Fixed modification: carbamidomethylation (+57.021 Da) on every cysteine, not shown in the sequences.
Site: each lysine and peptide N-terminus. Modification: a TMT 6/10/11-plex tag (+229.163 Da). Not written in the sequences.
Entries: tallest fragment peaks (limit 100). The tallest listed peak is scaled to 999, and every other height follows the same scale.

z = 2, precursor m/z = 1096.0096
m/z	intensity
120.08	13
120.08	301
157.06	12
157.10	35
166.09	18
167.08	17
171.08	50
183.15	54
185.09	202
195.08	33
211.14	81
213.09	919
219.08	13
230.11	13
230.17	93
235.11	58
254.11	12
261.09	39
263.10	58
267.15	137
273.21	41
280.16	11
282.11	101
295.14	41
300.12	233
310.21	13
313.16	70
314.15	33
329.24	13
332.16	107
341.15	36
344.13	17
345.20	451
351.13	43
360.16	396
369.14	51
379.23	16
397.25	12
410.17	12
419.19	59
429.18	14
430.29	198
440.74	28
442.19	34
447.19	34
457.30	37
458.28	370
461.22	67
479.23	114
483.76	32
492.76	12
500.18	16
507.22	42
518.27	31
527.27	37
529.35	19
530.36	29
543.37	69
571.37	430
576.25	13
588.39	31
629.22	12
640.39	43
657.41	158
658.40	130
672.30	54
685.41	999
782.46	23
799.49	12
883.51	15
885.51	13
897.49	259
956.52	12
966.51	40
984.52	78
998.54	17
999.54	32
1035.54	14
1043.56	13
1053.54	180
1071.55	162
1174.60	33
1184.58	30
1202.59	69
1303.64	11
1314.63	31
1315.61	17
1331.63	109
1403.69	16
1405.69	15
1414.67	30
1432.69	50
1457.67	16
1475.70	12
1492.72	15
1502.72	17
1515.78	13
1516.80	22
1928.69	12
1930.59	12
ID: DILNPDSSMETSPDFFF (confidence 99%)
PTMs: only the fixed ones
Formula: C96[13C]4H144N19[15N]O33S
Mass error: +0.8 ppm
Explained intensity: 78%
Bonds covered: 14 of 16
Organism: Homo sapiens
Measured neutral mass: 2190.005 Da
Fragment ions: y1 = 166.09, y2 = 313.16, y5 = 672.30, b1 = 345.20, b2 = 458.28, b3 = 571.37, b4 = 685.41, b5 = 782.46, b6 = 897.49, b7 = 984.52, b8 = 1071.55, b9 = 1202.59, b10 = 1331.63, b11 = 1432.69, y2-H2O = 295.14, b7-H2O = 966.51, b8-H2O = 1053.54, b9-H2O = 1184.58, b11-H2O = 1414.67, a2 = 430.29, a3 = 543.37, a4 = 657.41, a7 = 956.52, a8 = 1043.56, a9 = 1174.60, a10 = 1303.64, int(SP-CO) = 157.10, int(SP-H2O) = 167.08, int(SP) = 185.09, int(PD) = 213.09, int(SM) = 219.08, int(DF-CO) = 235.11, int(ME) = 261.09, int(DF) = 263.10, int(PDS-H2O) = 282.11, int(PDS) = 300.12, int(PDF) = 360.16, int(DFF) = 410.17, int(SPDF) = 447.19, int(PDFF) = 507.22, immonium F = 120.08, whole tag = 230.17

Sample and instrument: Source species: Homo sapiens. Sample conditions: material: lung tissue; clinical group: never-smoker lung adenocarcinoma without EGFR or ALK alteration; extract: tryptic peptides, high-pH reversed-phase fraction, global proteome; fraction: 4. Digestion protease: trypsin. Instrument: Q Exactive; fragmentation: HCD.